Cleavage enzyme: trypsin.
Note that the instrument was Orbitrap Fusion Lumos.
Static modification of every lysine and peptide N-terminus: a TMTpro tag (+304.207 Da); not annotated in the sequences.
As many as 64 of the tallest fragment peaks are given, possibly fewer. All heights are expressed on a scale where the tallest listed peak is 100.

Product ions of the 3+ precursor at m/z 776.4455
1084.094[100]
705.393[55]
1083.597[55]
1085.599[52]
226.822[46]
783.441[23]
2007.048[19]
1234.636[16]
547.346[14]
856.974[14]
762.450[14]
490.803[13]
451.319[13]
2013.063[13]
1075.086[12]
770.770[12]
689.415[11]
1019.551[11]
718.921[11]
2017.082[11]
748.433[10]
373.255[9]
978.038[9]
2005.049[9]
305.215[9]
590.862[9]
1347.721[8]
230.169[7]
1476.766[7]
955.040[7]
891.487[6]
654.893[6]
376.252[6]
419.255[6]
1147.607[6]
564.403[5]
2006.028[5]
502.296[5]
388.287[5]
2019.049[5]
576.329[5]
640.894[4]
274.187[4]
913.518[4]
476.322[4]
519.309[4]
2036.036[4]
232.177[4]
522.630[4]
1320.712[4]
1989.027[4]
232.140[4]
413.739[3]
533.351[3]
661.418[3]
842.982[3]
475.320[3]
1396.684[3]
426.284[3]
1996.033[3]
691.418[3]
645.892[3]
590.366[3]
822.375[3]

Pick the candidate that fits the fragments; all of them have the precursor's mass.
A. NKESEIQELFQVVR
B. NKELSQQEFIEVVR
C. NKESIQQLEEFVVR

Option B.

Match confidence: 0.99
Assignments: y2 274.19, y3 373.26, y4 502.30, y6 762.45, y7 891.49, y8 1019.55, y9 1147.61, y10 1234.64, y11 1347.72, y12 1476.77, y13++ 955.04, b1 419.26, b2++ 426.28, b3++ 490.80, b4++ 547.35, b5++ 590.86, b6++ 654.89, b7++ 718.92, b8++ 783.44, b9++ 856.97, b10++ 913.52, b11++ 978.04, p-NH3+++ 770.77, cleaved tag 305.22